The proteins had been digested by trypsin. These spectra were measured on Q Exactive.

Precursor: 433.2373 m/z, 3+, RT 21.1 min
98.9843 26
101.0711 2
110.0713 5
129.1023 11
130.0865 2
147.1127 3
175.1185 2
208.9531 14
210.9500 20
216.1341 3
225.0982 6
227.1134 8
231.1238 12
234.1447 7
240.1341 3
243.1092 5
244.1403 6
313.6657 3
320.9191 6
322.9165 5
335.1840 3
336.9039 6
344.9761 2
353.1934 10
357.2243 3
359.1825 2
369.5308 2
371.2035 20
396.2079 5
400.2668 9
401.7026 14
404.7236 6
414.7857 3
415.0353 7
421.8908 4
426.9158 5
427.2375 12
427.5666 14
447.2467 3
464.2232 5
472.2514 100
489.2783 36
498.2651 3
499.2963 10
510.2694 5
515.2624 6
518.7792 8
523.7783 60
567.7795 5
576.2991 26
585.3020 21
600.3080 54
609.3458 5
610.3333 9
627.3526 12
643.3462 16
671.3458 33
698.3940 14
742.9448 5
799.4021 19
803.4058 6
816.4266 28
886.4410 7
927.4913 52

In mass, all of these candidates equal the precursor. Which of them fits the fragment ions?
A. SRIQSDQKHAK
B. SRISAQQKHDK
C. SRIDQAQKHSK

Choice C (SRIDQAQKHSK).

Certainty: firm
Matched peaks: b4 472.2514, b9-H2O²⁺ 523.7783, b5 600.3080, b8 927.4913, b6 671.3458, b10²⁺ 576.2991, y3 371.2035, b7 799.4021, y6 698.3940, y5 627.3526, precursor-H2O³⁺ 427.2375, y1-H2O 129.1023, y4 499.2963, y3-H2O 353.1934, y5-NH3 610.3333, y9-H2O²⁺ 518.7792, b2-NH3 227.1134, y2 234.1447, int. HS 225.0982, y7-H2O²⁺ 404.7236, b2 244.1403, immonium H 110.0713, y5-H2O 609.3458, y2-H2O 216.1341, y1 147.1127, b3 357.2243, y1-NH3 130.0865, immonium Q 101.0711